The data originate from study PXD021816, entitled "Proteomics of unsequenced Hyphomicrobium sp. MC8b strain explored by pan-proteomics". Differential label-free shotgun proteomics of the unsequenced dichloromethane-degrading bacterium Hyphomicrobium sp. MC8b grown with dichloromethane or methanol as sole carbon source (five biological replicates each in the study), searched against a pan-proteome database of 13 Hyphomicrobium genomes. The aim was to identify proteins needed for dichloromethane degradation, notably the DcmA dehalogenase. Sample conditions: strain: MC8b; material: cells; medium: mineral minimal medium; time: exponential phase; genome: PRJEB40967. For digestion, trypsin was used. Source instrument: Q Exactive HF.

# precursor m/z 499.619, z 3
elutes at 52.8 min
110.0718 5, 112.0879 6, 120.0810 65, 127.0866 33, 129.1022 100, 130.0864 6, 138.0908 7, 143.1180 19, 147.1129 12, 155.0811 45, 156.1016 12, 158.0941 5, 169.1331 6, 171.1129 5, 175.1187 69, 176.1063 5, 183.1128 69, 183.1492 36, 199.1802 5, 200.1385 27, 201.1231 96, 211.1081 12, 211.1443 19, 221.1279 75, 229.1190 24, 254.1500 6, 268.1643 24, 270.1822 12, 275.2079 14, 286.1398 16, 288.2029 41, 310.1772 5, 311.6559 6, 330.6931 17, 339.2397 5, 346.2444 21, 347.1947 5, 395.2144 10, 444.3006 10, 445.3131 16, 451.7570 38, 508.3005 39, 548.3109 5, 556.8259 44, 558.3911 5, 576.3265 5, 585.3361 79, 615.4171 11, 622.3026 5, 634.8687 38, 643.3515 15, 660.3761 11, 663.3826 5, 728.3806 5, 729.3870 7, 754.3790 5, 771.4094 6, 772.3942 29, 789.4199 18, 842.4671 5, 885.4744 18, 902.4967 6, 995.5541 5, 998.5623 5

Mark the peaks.
y1 +R at 175.1187 | y3 +IR at 444.3006 | y5 +SE at 660.3761 | y5++ at 330.6931 | y6 +E at 789.4199 | y6++ at 395.2144 | y7 +I at 902.4967 | y7++ at 451.7570 | y8++ +L at 508.3005 | y9++ +P at 556.8259 | y10++ +G at 585.3361 | y11++ +V at 634.8687 | b2 +EV at 229.1190 | y1-NH3 at 158.0941 | y5-NH3 at 643.3515 | y6-H2O at 771.4094 | y6-NH3 at 772.3942 | y7-NH3 at 885.4744 | y8-NH3 at 998.5623 | y9-NH3++ at 548.3109 | y10-H2O++ at 576.3265 | b2-H2O at 211.1081 | b3-H2O at 310.1772 | a2 at 201.1231 | internal GP-CO at 127.0866 | internal GP at 155.0811 | internal PL-CO at 183.1492 | internal PL at 211.1443 | internal VGP at 254.1500 | internal GPL at 268.1643 | imm. R-NH3 at 112.0879

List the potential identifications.
EVVGPLIESEIRR (prob. 0.99)